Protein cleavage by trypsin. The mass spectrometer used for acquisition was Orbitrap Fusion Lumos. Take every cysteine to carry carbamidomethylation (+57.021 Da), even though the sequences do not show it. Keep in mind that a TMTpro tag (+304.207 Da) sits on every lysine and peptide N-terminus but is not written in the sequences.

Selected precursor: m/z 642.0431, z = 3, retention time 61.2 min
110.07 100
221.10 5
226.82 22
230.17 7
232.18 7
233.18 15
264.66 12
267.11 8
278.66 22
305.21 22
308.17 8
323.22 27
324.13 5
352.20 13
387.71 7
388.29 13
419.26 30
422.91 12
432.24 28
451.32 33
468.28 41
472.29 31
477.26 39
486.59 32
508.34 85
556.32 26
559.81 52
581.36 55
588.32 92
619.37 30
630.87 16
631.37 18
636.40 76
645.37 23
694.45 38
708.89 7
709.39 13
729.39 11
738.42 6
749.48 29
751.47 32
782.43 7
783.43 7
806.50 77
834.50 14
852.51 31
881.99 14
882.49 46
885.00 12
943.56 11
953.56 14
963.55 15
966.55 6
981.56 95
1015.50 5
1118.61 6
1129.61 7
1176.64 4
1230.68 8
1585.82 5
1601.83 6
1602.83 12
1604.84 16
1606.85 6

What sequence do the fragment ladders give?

Precursor record: m/z 642.0431 | charge 3+ | neutral mass 1923.107 Da.

y ions: C-terminus first, starting mass water plus a proton (19.018):
y1 451.32: +432.30 = K(+304.21)
y2 508.34: +57.02 = G
y3 636.40: +128.06 = Q
y4 749.48: +113.08 = L/I
y5 806.50: +57.02 = G
y6 943.56: +137.06 = H
y(n) 1230.68: +287.12 = perhaps T + W (order unknown)
Beyond the last y ion, up to the whole peptide (MH+): 693.43 = a gap that this step does not resolve

b series from the N-terminal end, starting value H+ (1.007):
b1 468.28: +467.27 = Y with the terminal +304.21
b2 581.36: +113.08 = L/I
b3 694.45: +113.09 = L/I
b4 751.47: +57.02 = G
b5 852.51: +101.04 = T
b6 981.56: +129.05 = E
b7 1118.61: +137.05 = H

Calculated mass 1923.107 Da; matched peptide YLLGTEHGIQGK. The mass differences alone cannot distinguish L from I.

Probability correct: 99%
Fragment ions: 451.32 (y1), 508.34 (y2), 636.40 (y3), 749.48 (y4), 806.50 (y5), 943.56 (y6), 472.29 (y6²⁺), 1230.68 (y9), 468.28 (b1), 581.36 (b2), 694.45 (b3), 751.47 (b4), 852.51 (b5), 981.56 (b6), 1118.61 (b7), 559.81 (b7²⁺), 588.32 (b8²⁺), 708.89 (b10²⁺), 619.37 (y3-NH3), 834.50 (b5-H2O), 963.55 (b6-H2O), 953.56 (a6), 267.11 (internal EH), 308.17 (internal HGI), 324.13 (internal EHG), 110.07 (H immonium), 305.21 (whole tag)